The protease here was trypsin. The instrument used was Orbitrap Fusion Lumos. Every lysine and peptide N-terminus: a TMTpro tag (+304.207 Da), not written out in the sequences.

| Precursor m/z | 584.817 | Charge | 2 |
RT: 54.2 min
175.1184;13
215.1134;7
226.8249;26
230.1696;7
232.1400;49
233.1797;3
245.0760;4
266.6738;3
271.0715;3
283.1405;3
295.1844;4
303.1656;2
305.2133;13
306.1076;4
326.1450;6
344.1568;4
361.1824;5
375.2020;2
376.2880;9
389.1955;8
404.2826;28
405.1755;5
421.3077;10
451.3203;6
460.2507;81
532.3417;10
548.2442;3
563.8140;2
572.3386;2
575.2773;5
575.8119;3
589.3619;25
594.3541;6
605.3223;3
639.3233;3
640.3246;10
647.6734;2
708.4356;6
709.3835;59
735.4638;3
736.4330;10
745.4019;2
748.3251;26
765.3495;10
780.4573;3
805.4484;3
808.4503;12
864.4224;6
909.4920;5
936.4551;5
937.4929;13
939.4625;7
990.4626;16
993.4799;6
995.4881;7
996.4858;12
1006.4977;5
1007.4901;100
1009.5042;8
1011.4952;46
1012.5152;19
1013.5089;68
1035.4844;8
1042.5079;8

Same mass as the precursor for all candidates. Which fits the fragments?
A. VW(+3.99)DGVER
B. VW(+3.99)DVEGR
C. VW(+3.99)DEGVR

B; VW(+3.99)DVEGR. Counting the matched b and y ions gives 7 for A, 11 for B and 7 for C.

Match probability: 0.90
Fragment matches: [(175.1184, "y1 +R"), (232.1400, "y2 +G"), (361.1824, "y3 +E"), (460.2507, "y4 +V"), (575.2773, "y5 +D"), (765.3495, "y6 +W(+3.99)"), (404.2826, "b1 +V"), (594.3541, "b2 +W(+3.99)"), (709.3835, "b3 +D"), (808.4503, "b4 +V"), (937.4929, "b5 +E"), (215.1134, "y2-NH3"), (344.1568, "y3-NH3"), (748.3251, "y6-NH3"), (376.2880, "a1"), (780.4573, "a4"), (909.4920, "a5"), (575.8119, "precursor-H2O 2+"), (405.1755, "internal-W(+3.99)DV"), (305.2133, "intact tag")]